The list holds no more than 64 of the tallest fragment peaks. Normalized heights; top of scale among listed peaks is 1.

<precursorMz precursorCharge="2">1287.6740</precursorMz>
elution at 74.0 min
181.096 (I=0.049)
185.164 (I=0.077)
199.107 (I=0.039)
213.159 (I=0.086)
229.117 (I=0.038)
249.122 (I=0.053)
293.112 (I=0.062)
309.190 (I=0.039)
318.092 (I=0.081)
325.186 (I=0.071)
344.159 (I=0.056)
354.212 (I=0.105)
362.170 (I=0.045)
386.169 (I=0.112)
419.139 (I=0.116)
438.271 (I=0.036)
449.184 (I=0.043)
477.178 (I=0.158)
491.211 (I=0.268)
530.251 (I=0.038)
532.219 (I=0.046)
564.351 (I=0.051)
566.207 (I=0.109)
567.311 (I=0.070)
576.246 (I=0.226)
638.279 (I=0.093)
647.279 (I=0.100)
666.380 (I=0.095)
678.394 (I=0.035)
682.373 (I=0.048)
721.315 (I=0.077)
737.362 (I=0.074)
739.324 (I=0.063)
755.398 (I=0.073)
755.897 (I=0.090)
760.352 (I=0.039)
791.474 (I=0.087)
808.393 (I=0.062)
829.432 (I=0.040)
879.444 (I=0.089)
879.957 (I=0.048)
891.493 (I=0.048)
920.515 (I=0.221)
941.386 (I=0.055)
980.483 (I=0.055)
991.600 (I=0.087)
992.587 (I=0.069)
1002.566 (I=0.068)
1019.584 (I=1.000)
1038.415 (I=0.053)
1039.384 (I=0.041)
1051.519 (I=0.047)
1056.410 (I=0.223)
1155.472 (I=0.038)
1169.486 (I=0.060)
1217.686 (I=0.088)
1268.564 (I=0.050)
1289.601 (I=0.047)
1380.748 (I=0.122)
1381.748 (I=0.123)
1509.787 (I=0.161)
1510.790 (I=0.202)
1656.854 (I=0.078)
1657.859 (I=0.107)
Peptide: KGPAPLNLEVPTYEFTSDDLVIVG
Reliability: almost certain, 99%
Molecular formula: C118H184N26O38
Theoretical neutral mass: 2573.3265 Da
Intensity explained: 59%
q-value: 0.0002
Measured neutral mass: 2573.333 Da
Residues the ladder does not order: K1-A4, P5-L6, P11-T12, T16-D18, D19-G24
Annotated peaks: 354.212 = b4; 564.351 = b6; 678.394 = b7; 791.474 = b8; 920.515 = b9; 1019.584 = b10; 1217.686 = b12; 1380.748 = b13; 1509.787 = b14; 755.398 = b14++; 1656.854 = b15; 980.483 = b18++; 1002.566 = b10-NH3; 318.092 = internal-SDD; 325.186 = internal-PLN; 344.159 = internal-PTY-H2O; 362.170 = internal-PTY; 419.139 = internal-TSDD; 438.271 = internal-PLNL; 491.211 = internal-PTYE; 567.311 = internal-PLNLE; 638.279 = internal-PTYEF; 666.380 = internal-PLNLEV; 739.324 = internal-PTYEFT; 755.897 = b14++ isotope; 1381.748 = b13 isotope; 1510.790 = b14 isotope; 1657.859 = b15 isotope

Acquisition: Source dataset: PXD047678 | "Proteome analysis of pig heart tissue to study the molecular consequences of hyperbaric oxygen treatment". In terms of species, the sample is from Sus scrofa domesticus. Conditions of this sample: material: heart tissue (left ventricle); treatment: control (normobaric ventilation); extract: Triton X-100 insoluble pellet (myofilaments). The protein sample was treated with trypsin for digestion. Precursors were fragmented using HCD; instrument: Q Exactive.